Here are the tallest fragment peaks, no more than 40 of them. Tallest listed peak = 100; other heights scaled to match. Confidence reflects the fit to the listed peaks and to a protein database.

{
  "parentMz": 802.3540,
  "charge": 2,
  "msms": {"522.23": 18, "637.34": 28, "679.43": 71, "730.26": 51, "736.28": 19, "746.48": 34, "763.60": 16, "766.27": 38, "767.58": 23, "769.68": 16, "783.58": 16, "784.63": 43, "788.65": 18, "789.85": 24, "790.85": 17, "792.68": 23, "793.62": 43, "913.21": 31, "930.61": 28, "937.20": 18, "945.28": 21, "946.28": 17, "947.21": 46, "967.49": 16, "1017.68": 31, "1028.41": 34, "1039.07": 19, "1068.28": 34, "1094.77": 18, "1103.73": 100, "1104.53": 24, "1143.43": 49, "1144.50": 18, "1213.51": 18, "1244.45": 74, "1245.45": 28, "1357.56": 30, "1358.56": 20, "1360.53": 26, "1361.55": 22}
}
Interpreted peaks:
y4 522.23
y5 637.34
y11(2+) 679.43
y6 766.27
parent-18(2+) 793.62
y7 913.21
b8 967.49
y8 1028.41
y9 1143.43
y9 M+1 1144.50
b10 1213.51
y10 1244.45
y10 M+1 1245.45
y11 1357.56
y11 M+1 1358.56
b11 1360.53
b11 M+1 1361.55
Sequence: VFITDDFEDMM[+15.9949]PK
Match probability: 0.80
Next best: VFITDDFEDM[+15.9949]MPK (0.20)
Too few site-determining ions to place the modification firmly.
Observed mass: 1602.693 Da

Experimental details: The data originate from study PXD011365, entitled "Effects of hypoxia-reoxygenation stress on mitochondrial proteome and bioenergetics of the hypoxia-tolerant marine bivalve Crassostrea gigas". Taxon: Magallana gigas. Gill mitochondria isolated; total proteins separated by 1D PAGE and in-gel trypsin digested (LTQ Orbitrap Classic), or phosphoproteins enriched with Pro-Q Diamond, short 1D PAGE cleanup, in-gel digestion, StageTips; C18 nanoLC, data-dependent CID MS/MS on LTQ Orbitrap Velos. The sample: material: gill mitochondria; extract: phosphoprotein-enriched mitochondrial proteins. The proteins were cleaved with trypsin. Fragment masses are of low resolution, good to about 0.5 m/z.